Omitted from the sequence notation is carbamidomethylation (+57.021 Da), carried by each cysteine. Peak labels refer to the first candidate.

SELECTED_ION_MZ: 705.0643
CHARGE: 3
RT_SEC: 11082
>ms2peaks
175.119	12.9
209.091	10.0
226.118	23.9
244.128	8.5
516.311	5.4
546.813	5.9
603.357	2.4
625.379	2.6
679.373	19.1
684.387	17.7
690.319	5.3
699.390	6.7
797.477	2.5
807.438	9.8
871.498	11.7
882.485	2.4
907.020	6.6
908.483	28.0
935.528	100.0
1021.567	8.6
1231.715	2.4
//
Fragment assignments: [(175.119, "y1 +R"), (516.311, "y4 +LLD"), (679.373, "y5 +Y"), (807.438, "y6 +Q"), (908.483, "y7 +T"), (1021.567, "y8 +L"), (1231.715, "y10 +PL"), (871.498, "y15++"), (907.020, "y16++ +A"), (935.528, "y17++ +G"), (244.128, "b2 +DK"), (882.485, "b9"), (546.813, "b11++ +PL"), (603.357, "b12++ +L"), (226.118, "b2-H2O"), (699.390, "precursor-NH3+++")]
Leading candidate: DKGATGRPVPLLTQYLLDR
P(correct): 99%
Precursor error: +0.9 ppm; Matched intensity: 87%; Backbone bonds with an ion: 10 of 18; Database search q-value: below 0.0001; Neutral mass: 2112.171 Da

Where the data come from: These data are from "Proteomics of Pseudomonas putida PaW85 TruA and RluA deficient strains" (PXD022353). The sample was prepared from Pseudomonas putida KT2440. Sample conditions: strain: PaW85 (KT2440 isogenic); material: whole cells; genotype: wild type; medium: M9 glucose + casamino acids; time: mid-log phase. Proteins were proteolysed with trypsin. MS/MS acquired on LTQ Orbitrap XL.